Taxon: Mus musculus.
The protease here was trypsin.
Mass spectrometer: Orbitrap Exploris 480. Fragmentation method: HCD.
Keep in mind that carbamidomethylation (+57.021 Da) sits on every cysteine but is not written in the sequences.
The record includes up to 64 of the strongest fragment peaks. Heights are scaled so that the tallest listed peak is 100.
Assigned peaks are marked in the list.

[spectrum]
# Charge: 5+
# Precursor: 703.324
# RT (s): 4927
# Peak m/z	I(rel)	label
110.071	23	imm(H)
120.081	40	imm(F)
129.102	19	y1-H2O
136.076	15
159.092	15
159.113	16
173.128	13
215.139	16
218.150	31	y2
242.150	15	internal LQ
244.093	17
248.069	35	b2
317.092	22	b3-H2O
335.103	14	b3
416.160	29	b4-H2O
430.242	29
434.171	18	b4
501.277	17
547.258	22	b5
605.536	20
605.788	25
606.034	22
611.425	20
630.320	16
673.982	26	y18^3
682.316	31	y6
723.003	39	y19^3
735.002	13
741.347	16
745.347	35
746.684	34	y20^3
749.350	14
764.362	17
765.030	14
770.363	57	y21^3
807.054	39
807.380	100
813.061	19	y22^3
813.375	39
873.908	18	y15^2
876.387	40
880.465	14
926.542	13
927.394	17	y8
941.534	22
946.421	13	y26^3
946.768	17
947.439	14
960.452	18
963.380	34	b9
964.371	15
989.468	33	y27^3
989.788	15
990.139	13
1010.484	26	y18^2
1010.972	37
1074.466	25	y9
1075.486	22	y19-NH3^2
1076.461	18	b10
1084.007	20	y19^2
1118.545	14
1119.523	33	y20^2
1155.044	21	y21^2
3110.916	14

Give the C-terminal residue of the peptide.
K, lysine.

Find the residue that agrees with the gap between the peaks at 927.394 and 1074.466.
The match is phenylalanine (F): gap 147.072, residue mass 147.068.

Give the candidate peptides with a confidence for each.
  SCSVIEDDGLQAAFTTAHELGHVFNMPHDDAK (prob. 99%)

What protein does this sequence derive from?
A disintegrin and metalloproteinase with thrombospondin motifs 1 (Adamts1, P97857), residues 385 to 416.

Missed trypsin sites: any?
Missed cleavages: none.